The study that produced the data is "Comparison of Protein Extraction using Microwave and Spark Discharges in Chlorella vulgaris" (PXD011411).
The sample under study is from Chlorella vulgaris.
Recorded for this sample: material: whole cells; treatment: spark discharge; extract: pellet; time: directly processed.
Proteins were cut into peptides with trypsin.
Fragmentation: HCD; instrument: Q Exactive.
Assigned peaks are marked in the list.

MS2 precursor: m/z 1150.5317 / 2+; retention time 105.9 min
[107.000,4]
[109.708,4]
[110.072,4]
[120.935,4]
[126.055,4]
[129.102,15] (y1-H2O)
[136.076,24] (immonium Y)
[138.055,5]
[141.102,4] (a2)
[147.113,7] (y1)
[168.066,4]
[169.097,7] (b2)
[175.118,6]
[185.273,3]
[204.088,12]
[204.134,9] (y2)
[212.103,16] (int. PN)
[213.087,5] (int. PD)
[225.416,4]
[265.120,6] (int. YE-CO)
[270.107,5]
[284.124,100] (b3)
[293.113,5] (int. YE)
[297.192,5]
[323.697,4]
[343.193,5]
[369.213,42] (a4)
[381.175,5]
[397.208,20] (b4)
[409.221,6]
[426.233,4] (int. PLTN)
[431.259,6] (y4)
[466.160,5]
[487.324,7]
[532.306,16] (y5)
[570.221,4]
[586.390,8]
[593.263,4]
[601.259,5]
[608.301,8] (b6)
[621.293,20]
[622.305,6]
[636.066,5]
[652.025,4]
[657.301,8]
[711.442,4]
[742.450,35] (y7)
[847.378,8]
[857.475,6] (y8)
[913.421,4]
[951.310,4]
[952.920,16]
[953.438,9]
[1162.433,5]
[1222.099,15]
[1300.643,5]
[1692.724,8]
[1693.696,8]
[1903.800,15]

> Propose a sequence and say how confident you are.
PADIPNPDYEEDSDPLTNIGK, probability 0.99

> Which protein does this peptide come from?
Calnexin (D9Q98_002350, A0A9D4TXE9), residues 332 to 352.

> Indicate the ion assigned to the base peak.
m/z 284.124 is labelled b3, which refers to the first 3 residues (PAD), charge 1+.

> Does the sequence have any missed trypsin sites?
No, none.

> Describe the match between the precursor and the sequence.
Theoretical m/z = 1150.5319, thus error = -0.2 ppm.